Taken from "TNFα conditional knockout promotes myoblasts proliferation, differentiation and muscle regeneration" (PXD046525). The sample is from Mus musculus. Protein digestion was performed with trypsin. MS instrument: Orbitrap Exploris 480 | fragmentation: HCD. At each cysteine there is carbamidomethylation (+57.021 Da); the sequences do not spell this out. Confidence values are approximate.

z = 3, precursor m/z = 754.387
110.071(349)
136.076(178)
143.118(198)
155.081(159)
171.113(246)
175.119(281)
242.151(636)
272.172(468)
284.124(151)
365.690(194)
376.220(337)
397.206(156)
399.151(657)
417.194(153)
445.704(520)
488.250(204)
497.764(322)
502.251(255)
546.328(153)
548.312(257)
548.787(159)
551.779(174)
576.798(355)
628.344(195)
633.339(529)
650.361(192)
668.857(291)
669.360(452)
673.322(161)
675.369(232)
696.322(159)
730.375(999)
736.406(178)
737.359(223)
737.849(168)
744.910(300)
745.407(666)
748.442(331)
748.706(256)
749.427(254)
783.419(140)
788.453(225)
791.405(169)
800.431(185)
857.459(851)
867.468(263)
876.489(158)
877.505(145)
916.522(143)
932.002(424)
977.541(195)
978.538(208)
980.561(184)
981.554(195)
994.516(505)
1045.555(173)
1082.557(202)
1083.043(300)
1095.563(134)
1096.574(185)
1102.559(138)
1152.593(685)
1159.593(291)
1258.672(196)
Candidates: {"PGEDPSLHGIVNEQLEAVTQK": "99%"}
Molecular formula: C97H157N27O35
Explained intensity: 32%
Bond coverage: 15 of 20
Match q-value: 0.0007
From protein: Dystonin (Dst, Q91ZU6)
Precursor neutral mass: 2260.139 Da
What each peak is:
110.071(349) [H immonium]
136.076(178) [n/a]
143.118(198) [n/a]
155.081(159) [b2]
171.113(246) [n/a]
175.119(281) [n/a]
242.151(636) [n/a]
272.172(468) [n/a]
284.124(151) [b3]
365.690(194) [n/a]
376.220(337) [y3]
397.206(156) [n/a]
399.151(657) [b4]
417.194(153) [b8²⁺]
445.704(520) [b9²⁺]
488.250(204) [n/a]
497.764(322) [n/a]
502.251(255) [b10²⁺]
546.328(153) [y5]
548.312(257) [n/a]
548.787(159) [n/a]
551.779(174) [b11²⁺]
576.798(355) [n/a]
628.344(195) [n/a]
633.339(529) [n/a]
650.361(192) [n/a]
668.857(291) [n/a]
669.360(452) [n/a]
673.322(161) [b13²⁺]
675.369(232) [y6]
696.322(159) [b7]
730.375(999) [n/a]
736.406(178) [n/a]
737.359(223) [b14²⁺]
737.849(168) [n/a]
744.910(300) [n/a]
745.407(666) [n/a]
748.442(331) [n/a]
748.706(256) [precursor-NH3³⁺]
749.427(254) [n/a]
783.419(140) [y14²⁺]
788.453(225) [y7]
791.405(169) [n/a]
800.431(185) [n/a]
857.459(851) [n/a]
867.468(263) [n/a]
876.489(158) [n/a]
877.505(145) [n/a]
916.522(143) [y8]
932.002(424) [y17²⁺]
977.541(195) [n/a]
978.538(208) [n/a]
980.561(184) [n/a]
981.554(195) [n/a]
994.516(505) [n/a]
1045.555(173) [y9]
1082.557(202) [y20²⁺]
1083.043(300) [n/a]
1095.563(134) [n/a]
1096.574(185) [n/a]
1102.559(138) [b11]
1152.593(685) [n/a]
1159.593(291) [y10]
1258.672(196) [y11]